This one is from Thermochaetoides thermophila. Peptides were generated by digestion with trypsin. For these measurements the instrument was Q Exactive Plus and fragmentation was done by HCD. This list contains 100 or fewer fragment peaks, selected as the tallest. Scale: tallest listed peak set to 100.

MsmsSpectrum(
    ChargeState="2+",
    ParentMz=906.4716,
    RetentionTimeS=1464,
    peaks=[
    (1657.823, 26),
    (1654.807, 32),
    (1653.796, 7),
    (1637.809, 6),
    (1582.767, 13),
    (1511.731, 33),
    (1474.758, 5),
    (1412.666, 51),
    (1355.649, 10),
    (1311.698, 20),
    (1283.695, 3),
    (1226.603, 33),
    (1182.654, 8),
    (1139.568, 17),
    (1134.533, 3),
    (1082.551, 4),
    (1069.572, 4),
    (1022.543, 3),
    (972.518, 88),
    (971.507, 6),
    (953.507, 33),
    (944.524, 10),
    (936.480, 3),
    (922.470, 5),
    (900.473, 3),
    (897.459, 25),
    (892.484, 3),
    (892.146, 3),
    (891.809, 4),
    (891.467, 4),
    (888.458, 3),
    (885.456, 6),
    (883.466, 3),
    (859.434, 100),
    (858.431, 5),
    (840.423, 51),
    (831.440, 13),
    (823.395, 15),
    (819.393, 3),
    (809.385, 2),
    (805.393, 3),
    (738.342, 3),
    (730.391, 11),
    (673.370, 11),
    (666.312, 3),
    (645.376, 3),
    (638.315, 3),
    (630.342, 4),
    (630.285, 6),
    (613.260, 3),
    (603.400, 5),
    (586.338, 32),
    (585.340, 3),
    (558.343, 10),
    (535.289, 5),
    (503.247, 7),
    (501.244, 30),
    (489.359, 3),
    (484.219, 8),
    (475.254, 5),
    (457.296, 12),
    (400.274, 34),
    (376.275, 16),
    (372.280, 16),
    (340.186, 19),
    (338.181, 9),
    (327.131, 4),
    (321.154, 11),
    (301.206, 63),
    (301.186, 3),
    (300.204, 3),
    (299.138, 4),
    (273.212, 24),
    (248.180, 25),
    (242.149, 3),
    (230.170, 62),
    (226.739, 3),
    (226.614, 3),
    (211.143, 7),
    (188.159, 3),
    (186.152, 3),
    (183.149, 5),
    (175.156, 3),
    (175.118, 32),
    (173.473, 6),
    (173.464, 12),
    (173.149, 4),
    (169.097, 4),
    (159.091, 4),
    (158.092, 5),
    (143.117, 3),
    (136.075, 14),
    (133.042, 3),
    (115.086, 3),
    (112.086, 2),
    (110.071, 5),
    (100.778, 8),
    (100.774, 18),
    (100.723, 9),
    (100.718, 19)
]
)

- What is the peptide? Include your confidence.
  (tmt)-AVGESGEIPLEYYR
How sure: 99%

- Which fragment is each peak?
  112.086 [Imm-R-NH3], 136.075 [Imm-Y], 158.092 [y1-NH3], 175.118 [y1], 183.149 [internal-IP-CO], 211.143 [internal-IP], 230.170 [intact tag], 273.212 [a1], 299.138 [internal-YY-CO], 301.206 [b1], 321.154 [y2-NH3], 327.131 [internal-YY], 338.181 [y2], 340.186 [internal-EIP], 372.280 [a2], 400.274 [b2], 457.296 [b3], 484.219 [y3-NH3], 501.244 [y3], 503.247 [internal-PLEY], 558.343 [a4], 586.338 [b4], 613.260 [y4-NH3], 630.285 [y4], 645.376 [a5], 666.312 [internal-PLEYY], 673.370 [b5], 730.391 [b6], 823.395 [y6-NH3], 831.440 [a7], 840.423 [y6], 859.434 [b7], 897.459 [prec-H2O 2+], 936.480 [y7-NH3], 944.524 [a8], 953.507 [y7], 972.518 [b8], 1069.572 [b9], 1082.551 [y8], 1139.568 [y9], 1182.654 [b10], 1226.603 [y10], 1283.695 [a11], 1311.698 [b11], 1355.649 [y11], 1412.666 [y12], 1474.758 [b12], 1511.731 [y13], 1637.809 [b13]

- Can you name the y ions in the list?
  y1, y2, y3, y4, y6, y7, y8, y9, y10, y11, y12 and y13.

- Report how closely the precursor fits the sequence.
  The m/z calculates to 906.4725, so the error is -1.0 ppm.